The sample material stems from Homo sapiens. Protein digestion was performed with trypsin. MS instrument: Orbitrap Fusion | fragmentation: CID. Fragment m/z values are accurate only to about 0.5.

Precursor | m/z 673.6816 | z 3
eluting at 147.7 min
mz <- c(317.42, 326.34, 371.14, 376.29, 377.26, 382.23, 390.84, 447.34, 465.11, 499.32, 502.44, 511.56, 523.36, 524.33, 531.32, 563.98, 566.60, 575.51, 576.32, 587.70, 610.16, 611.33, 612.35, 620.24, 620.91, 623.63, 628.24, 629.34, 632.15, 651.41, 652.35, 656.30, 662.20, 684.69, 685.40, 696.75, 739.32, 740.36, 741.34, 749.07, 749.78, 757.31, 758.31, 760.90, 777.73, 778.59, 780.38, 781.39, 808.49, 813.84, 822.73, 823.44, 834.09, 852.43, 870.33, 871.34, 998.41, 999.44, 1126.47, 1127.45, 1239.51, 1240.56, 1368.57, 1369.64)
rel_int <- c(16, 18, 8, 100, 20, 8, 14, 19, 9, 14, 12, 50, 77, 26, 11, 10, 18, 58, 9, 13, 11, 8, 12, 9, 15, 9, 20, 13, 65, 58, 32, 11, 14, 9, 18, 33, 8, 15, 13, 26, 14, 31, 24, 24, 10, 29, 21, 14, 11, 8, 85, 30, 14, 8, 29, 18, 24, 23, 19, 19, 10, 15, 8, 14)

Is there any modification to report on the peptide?
Yes, it carries a TMT 6/10/11-plex tag on K14.

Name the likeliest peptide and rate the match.
1. FSTEYELQQLEQFK(+229.16) [confident, 99%]

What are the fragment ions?
326.34 = y3^2, 376.29 = y1, 377.26 = y1 13C, 390.84 = y4^2, 447.34 = y5^2, 465.11 = b4, 511.56 = y6^2, 523.36 = y2, 524.33 = y2 13C, 563.98 = b9^2, 575.51 = y7^2, 610.16 = b5-H2O, 620.24 = b10^2, 628.24 = b5, 632.15 = y8^2, 651.41 = y3, 652.35 = y3 13C, 696.75 = y9^2, 739.32 = b6-H2O, 749.07 = b12^2, 757.31 = b6, 780.38 = y4, 781.39 = y4 13C, 822.73 = b13^2, 852.43 = b7-H2O, 870.33 = b7, 871.34 = b7 13C, 998.41 = b8, 1126.47 = b9, 1239.51 = b10, 1368.57 = b11